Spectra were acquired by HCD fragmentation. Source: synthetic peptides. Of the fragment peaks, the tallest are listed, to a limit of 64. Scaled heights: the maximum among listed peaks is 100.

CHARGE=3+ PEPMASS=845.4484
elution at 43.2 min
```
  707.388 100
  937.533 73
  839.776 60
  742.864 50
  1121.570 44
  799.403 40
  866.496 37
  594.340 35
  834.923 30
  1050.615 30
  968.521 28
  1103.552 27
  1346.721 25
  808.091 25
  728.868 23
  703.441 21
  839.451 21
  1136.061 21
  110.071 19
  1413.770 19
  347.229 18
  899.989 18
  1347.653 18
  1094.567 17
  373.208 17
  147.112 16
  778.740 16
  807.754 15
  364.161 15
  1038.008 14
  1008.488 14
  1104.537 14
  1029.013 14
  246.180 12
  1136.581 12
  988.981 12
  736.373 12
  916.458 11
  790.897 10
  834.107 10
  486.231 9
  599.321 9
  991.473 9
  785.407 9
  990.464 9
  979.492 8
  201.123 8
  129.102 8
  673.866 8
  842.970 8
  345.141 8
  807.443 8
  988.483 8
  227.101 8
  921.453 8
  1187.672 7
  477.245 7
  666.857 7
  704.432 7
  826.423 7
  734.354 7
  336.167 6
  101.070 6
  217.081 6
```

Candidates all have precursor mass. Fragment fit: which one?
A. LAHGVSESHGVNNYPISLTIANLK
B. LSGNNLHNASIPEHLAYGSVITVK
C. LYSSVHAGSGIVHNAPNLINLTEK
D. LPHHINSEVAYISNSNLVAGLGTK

Answer: B (LSGNNLHNASIPEHLAYGSVITVK).

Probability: 0.99
Fragment ions: 110.071 immonium H, 129.102 y1-H2O+, 147.112 y1+, 201.123 b2+, 227.101 int PE, 246.180 y2+, 347.229 y3+, 364.161 int PEH, 477.245 int IPEH, 486.231 b5+, 594.340 y11++, 599.321 b6+, 703.441 y7+, 707.388 y13++, 734.354 b14-NH3++, 736.373 b7+, 742.864 b14++, 778.740 y22+++, 790.897 b15-NH3++, 799.403 b15++, 807.443 y15++, 807.754 y23+++, 808.091 y23+++ isotope, 826.423 b16-NH3++, 834.923 b16++, 839.451 precursor-H2O+++, 839.776 precursor-NH3+++, 842.970 y16++, 866.496 y8+, 899.989 y17++, 916.458 b17++, 921.453 b9+, 937.533 y9+, 968.521 y18++, 979.492 b19-H2O++, 988.483 b19++, 988.981 b19++ isotope, 990.464 b10-H2O+, 991.473 b10-H2O+ isotope, 1008.488 b10+, 1029.013 b20-H2O++, 1038.008 b20++, 1050.615 y10+, 1094.567 b21++, 1103.552 b11-H2O+, 1104.537 b11-NH3+, 1121.570 b11+, 1136.061 b22-H2O++, 1136.581 b22-NH3++, 1187.672 y11+, 1347.653 b13+, 1413.770 y13+